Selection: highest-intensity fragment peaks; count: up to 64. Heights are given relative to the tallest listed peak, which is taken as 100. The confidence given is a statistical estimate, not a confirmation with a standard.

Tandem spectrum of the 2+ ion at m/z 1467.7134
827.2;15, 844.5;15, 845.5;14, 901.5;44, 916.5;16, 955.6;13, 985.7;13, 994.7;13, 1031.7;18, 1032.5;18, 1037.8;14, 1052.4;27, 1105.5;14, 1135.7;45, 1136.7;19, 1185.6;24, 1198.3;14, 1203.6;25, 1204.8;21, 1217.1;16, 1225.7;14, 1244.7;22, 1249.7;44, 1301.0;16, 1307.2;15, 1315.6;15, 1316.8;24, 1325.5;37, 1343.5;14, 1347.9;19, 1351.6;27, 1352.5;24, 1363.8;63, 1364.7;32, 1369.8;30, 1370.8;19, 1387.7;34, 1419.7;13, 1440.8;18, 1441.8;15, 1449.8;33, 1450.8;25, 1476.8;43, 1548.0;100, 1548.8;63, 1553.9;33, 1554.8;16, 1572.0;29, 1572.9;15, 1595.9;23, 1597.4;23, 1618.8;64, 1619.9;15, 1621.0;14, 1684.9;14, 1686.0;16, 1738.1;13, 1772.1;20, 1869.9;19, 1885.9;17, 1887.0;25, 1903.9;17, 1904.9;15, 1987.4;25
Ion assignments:
844.5	y8
901.5	y9 +G
1135.7	y11 +SF
1249.7	y12 +N
1363.8	y13 +N
1476.8	y14 +L
1548.0	y15 +A
1618.8	y16 +A
1903.9	y19 +GDL
1325.5	y26²⁺
845.5	b8
916.5	b9 +A
1031.7	b10 +D
1203.6	b12 +GD
1316.8	b13 +L
1387.7	b14 +A
1572.0	b16 +AL
1686.0	b17 +N
1887.0	b19 +NS
1185.6	b12-H2O
1369.8	b14-H2O
1440.8	b15-H2O
1553.9	b16-H2O
1869.9	b19-NH3
1136.7	y11 M+1
1364.7	y13 M+1
1370.8	b14-H2O M+1
1441.8	b15-H2O M+1
1548.8	y15 M+1
1554.8	b16-H2O M+1
1572.9	b16 M+1
1619.9	y16 M+1
1904.9	y19 M+1
Candidates, best first: {"IATETTDLADGDLAALNNSFGFGGHNVTL": "very strong, 99%"}
Elemental formula: C127H196N34O46 | Calculated mass: 2933.4043 Da | Mass error: +2.7 ppm | Matched intensity: 64% | Bond coverage: 14 of 28 | Taxon: Cutibacterium granulosum | Termini: one end was not made by the enzyme | Order taken from the database: I1-T3, E4-L8, G11-D12, F22-L29

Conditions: The specimen is from Cutibacterium granulosum DSM 20700. The protein sample was treated with trypsin for digestion. Data were collected with CID fragmentation on Orbitrap Fusion Lumos. MS2 resolution: low (0.5 m/z tolerance).